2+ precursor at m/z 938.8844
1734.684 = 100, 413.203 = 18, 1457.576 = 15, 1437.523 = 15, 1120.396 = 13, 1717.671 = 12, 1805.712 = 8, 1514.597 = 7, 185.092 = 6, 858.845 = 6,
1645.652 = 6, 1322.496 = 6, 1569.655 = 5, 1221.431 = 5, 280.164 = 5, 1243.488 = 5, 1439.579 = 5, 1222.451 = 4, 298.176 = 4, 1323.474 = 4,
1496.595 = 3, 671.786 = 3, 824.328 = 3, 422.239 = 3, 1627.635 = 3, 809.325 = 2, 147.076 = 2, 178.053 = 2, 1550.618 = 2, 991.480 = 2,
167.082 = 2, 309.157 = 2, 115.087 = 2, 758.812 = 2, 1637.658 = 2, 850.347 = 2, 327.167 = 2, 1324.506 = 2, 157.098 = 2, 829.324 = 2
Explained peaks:
| m/z | ion |
|---|---|
| 1120.40 | y10 |
| 1221.43 | y11 |
| 1322.50 | y12 |
| 1437.52 | y13 |
| 1550.62 | y14 |
| 1637.66 | y15 |
| 1734.68 | y16 |
| 1805.71 | y17 |
| 327.17 | b4 |
| 1717.67 | y16-NH3 |
| 858.85 | y16-H2O++ |
| 309.16 | b4-H2O |
| 422.24 | b5-H2O |
| 115.09 | a2 |
| 157.10 | internal-PS-CO |
| 167.08 | internal-PS-H2O |
| 185.09 | internal-PS |
| 280.16 | internal-PSL-H2O |
| 298.18 | internal-PSL |
| 413.20 | internal-PSLD |
ID: AAPSLDTTGC(cam)C(cam)NHVDGMA
Confidence in the match: 90%
Mods: carbamidomethylation on C10 and carbamidomethylation on C11
Precursor mass error: -0.4 ppm
Intensity explained: 73%
Bond coverage: 8 of 17
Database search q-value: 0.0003
Order taken from the database: G9-A18

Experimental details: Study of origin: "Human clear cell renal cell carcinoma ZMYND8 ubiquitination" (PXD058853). Origin (species): Homo sapiens. The study asks how the ubiquitin ligase adaptor SPOP modifies ZMYND8 in clear cell renal cell carcinoma and drives mTOR inhibitor resistance. For this dataset, tagged ZMYND8 was co-expressed with ubiquitin and SPOP in 293T cells and immunopurified (anti-HA or anti-Flag) to map ubiquitination sites. Recorded for this sample: strain: HEK293T; material: cell lysate immunoprecipitate; genotype: overexpression of tagged ZMYND8, ubiquitin and SPOP. Peptides were generated by digestion with trypsin. Acquired on LTQ Orbitrap Elite. These are deconvoluted peaks, so an ion of higher charge, the precursor included, can appear at its 1+ m/z.